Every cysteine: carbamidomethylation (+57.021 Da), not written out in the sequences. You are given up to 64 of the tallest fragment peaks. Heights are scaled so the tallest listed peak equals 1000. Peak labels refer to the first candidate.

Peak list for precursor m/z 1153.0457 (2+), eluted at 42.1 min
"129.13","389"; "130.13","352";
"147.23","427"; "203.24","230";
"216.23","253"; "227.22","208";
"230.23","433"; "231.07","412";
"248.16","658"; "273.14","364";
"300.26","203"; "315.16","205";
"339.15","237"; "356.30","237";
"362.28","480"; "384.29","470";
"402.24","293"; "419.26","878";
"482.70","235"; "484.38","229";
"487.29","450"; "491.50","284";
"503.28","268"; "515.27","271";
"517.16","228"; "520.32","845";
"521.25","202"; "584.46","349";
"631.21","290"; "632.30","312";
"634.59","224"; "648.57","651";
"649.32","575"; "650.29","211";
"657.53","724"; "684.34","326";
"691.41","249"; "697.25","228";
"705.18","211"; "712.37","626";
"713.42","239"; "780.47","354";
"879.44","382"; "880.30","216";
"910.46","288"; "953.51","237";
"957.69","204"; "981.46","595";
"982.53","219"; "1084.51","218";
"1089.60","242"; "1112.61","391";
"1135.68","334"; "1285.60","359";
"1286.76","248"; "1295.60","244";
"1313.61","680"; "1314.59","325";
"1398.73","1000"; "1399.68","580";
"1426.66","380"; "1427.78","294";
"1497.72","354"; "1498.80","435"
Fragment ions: y1 +K (147.23) | y2 +T (248.16) | y3 +N (362.28) | y4 +G (419.26) | y5 +T (520.32) | y7 +ME (780.47) | y8 +V (879.44) | b2 +GA (129.13) | b3 +S (216.23) | b5 +DR (487.29) | b7 +PQ (712.37) | b9 +PT (910.46) | b10 +A (981.46) | b11 +M (1112.61) | b13 +NS (1313.61) | b13^2 (657.53) | b14 +I (1426.66) | y4-17 (402.24) | y5-17 (503.28) | b13-18 (1295.60) | a7 (684.34) | a10 (953.51) | a11 (1084.51) | y5 isotope (521.25) | b7 isotope (713.42) | y8 isotope (880.30) | b10 isotope (982.53) | b13 isotope (1314.59) | b14 isotope (1427.78)
Possible peptides: {"GASDRPQPTAMNSIVMETGNTK": "confident"}
Mods: none
Calculated monoisotopic mass: 2304.0838 Da
Intensity explained: 50%
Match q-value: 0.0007
From protein: Pleiotropic regulator 1 (PLRG1, O43660)
Location: 152-173
Precursor neutral mass: 2304.077 Da
Termini: one end was not made by the enzyme

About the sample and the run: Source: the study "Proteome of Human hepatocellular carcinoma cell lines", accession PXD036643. Taxonomy: Homo sapiens. The sample: run type: fraction series; strain: HCCLM3; material: cultured cells; health: hepatocellular carcinoma; medium: DMEM with 10% fetal bovine serum; extract: whole-cell lysate tryptic peptides, high-pH reversed-phase fractionated; fraction: 3. Peptides were produced with trypsin as the protease. MS/MS on Q Exactive HF, fragmentation by HCD. Fragment tolerance: 0.5 m/z.